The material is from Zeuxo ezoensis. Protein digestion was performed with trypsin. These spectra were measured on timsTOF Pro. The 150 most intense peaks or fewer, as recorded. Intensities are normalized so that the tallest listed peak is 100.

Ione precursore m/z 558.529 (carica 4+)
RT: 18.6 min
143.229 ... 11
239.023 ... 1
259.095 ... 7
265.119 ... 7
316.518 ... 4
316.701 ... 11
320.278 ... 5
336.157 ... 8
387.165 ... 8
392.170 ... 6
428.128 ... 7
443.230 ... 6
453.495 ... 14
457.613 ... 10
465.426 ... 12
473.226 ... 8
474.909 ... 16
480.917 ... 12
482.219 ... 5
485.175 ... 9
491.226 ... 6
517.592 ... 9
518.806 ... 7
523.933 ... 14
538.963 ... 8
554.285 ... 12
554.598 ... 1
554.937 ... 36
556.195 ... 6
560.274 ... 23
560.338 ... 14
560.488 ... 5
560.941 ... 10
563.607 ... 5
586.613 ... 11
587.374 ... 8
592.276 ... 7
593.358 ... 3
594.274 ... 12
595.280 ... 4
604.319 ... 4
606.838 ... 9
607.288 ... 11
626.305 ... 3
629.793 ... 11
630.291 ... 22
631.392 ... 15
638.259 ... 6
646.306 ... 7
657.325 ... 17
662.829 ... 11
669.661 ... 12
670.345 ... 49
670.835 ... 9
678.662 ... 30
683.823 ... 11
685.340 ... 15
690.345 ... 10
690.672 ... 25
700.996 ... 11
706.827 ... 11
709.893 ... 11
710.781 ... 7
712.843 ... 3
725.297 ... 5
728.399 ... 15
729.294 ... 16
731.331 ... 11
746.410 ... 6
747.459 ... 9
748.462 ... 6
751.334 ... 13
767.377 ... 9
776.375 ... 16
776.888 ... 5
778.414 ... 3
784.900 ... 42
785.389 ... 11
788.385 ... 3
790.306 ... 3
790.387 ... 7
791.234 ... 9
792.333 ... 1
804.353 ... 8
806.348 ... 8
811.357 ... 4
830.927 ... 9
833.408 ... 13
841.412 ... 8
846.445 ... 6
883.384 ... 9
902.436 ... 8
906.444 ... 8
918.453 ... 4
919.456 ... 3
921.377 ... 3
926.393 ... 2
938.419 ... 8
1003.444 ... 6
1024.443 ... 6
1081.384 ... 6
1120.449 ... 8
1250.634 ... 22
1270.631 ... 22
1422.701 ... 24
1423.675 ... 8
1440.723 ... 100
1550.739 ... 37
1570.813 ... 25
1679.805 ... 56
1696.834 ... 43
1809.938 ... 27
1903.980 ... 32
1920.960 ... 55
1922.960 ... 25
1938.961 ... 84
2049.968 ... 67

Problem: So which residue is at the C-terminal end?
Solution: It is lysine (K).

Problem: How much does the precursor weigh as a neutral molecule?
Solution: Multiplying (m/z − 1.00728) by 4 gives a neutral mass of 2230.087 Da.

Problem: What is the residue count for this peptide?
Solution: Its length is 19 residues.

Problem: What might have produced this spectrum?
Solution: YEELQQTAGRHGDDLRNTK
Confidence in the match: confident

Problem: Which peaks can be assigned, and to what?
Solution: 259.095: internal EE, 265.119: a2, 480.917: y13(3+), 626.305: y11-NH3(2+), 631.392: y5, 657.325: b11(2+), 670.345: y12(2+), 728.399: y6-H2O, 746.410: y6, 776.375: y14-NH3(2+), 784.900: y14(2+), 792.333: b14-NH3(2+), 918.453: y8, 919.456: y8 13C, 1003.444: b9-NH3, 1250.634: y11-H2O, 1422.701: y13-H2O, 1440.723: y13, 1679.805: y15-NH3, 1696.834: y15, 1809.938: y16, 1920.960: y17-H2O, 1938.961: y17, 2049.968: y18-H2O